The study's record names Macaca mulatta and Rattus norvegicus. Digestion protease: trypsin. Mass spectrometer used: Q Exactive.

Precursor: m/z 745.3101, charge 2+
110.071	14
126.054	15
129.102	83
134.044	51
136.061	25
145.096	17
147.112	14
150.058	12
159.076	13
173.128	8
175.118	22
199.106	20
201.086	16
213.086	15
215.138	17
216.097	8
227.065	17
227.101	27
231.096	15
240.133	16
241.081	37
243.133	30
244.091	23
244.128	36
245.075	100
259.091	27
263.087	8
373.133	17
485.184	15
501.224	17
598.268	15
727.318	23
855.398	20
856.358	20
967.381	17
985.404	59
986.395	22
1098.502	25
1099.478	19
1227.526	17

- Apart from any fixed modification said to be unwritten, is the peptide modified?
  No modification to report.

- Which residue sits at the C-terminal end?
  Aspartate, D.

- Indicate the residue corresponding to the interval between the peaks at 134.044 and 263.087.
  Observed 129.043, residue mass 129.043, matched to glutamate (E).

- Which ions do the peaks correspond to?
  134.04 is y1 +D | 263.09 is y2 +E | 244.09 is b3 +GDA | 373.13 is b4 +E | 501.22 is b5 +K | 598.27 is b6 +P | 727.32 is b7 +E | 856.36 is b8 +E | 985.40 is b9 +E | 1098.50 is b10 +L | 1227.53 is b11 +E | 245.08 is y2-H2O | 1099.48 is y9-H2O | 967.38 is b9-H2O | 216.10 is a3 | 485.18 is internal PEEE

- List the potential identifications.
  1) GDAEKPEEELEED (0.99)

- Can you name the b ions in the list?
  b3, b4, b5, b6, b7, b8, b9, b10 and b11.

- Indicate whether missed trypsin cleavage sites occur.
  The peptide contains none.